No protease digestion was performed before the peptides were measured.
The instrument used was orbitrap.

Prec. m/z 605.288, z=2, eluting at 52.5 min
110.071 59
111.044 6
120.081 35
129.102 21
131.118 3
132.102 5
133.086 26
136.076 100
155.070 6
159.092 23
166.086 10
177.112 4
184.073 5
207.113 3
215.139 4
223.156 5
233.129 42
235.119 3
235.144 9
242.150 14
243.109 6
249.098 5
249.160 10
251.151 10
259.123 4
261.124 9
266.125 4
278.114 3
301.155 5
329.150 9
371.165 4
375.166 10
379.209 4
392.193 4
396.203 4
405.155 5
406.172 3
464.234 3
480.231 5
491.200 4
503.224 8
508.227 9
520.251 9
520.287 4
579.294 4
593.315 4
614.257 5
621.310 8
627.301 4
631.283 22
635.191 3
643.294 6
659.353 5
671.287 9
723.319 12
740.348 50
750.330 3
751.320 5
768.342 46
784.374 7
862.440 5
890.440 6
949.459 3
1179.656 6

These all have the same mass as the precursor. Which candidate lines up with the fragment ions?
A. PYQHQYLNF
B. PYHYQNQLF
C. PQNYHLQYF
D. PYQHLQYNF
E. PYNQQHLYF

E fits best. The counts of b and y ions that match are 3 for A, 3 for B, 3 for C, 3 for D and 9 for E.

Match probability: 0.99
Peak identities:
166.086 y1
329.150 y2
579.294 y4
949.459 y7
261.124 b2
375.166 b3
503.224 b4
631.283 b5
768.342 b6
614.257 b5-NH3
750.330 b6-H2O
751.320 b6-NH3
233.129 a2
740.348 a6
223.156 internal HL-CO
243.109 internal NQ
251.151 internal HL
266.125 internal QH
278.114 internal YN
371.165 internal NQQ
379.209 internal QHL
406.172 internal YNQ
508.227 internal NQQH
110.071 Imm-H
120.081 Imm-F
136.076 Imm-Y